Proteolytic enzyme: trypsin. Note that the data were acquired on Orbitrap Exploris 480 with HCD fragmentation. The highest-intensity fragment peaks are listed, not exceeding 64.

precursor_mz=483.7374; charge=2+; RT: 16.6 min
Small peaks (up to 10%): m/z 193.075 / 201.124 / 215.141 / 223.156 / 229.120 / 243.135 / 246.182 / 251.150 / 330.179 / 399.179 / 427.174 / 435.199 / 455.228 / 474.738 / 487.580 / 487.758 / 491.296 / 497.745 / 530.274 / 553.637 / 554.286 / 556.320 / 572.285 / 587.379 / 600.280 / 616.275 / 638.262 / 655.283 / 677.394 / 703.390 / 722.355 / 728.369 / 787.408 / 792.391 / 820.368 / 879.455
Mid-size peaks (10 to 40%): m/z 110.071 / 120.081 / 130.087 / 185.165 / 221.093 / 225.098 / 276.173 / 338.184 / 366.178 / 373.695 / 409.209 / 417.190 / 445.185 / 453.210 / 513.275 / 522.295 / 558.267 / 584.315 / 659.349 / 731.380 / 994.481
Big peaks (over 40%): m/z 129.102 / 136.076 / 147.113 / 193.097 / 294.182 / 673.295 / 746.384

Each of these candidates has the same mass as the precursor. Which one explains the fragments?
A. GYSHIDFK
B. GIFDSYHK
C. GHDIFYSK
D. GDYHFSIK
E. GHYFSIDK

A, i.e. GYSHIDFK. Count of matched b and y ions: 14 for A, 3 for B, 3 for C, 3 for D and 3 for E.

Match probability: 99%
Peak assignments: 147.113 is y1; 294.182 is y2; 409.209 is y3; 522.295 is y4; 659.349 is y5; 330.179 is y5^2; 746.384 is y6; 373.695 is y6^2; 455.228 is y7^2; 221.093 is b2; 445.185 is b4; 558.267 is b5; 673.295 is b6; 820.368 is b7; 129.102 is y1-H2O; 130.087 is y1-NH3; 276.173 is y2-H2O; 728.369 is y6-H2O; 427.174 is b4-H2O; 655.283 is b6-H2O; 193.097 is a2; 417.190 is a4; 530.274 is a5; 474.738 is parent-H2O^2; 201.124 is int(ID-CO); 223.156 is int(HI-CO); 225.098 is int(SH); 229.120 is int(ID); 251.150 is int(HI); 338.184 is int(SHI); 366.178 is int(HID); 453.210 is int(SHID); 110.071 is immonium H; 120.081 is immonium F; 136.076 is immonium Y